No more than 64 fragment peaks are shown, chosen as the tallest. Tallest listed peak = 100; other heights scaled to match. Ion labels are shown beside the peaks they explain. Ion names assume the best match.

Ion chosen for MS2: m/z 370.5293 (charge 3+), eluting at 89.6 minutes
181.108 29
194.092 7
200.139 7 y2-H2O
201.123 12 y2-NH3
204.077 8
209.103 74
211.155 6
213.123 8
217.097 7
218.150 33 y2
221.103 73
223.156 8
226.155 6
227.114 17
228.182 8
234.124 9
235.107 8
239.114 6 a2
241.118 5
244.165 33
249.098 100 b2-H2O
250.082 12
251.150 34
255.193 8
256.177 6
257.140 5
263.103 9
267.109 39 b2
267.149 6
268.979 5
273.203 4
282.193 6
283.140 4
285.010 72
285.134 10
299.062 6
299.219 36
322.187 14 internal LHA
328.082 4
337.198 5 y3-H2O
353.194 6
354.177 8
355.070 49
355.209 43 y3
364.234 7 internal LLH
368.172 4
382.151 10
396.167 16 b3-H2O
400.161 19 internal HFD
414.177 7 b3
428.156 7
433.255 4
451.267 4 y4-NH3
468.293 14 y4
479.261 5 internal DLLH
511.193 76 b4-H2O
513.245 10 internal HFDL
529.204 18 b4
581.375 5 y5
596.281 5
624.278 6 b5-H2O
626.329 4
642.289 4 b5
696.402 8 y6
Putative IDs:
1) EHFDLLHAK (near certain)
Mods: none
Share of listed intensity explained: 42%
Bond coverage: 6 of 8
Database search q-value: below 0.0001
From protein: Carbohydrate kinase, PfkB family (CT0976, Q8KDR9)
Taxon: Chlorobaculum tepidum
Precursor neutral mass: 1108.566 Da

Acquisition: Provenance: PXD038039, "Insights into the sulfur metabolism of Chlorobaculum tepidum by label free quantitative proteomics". The biological material was derived from Chlorobaculum tepidum TLS. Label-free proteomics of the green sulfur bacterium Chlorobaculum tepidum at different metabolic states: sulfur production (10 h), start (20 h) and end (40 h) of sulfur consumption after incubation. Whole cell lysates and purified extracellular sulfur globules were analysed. Experimental condition: material: whole cell lysate; time: 20 hours post incubation. Digestion of the proteins employed trypsin. The peptide ions were fragmented by HCD.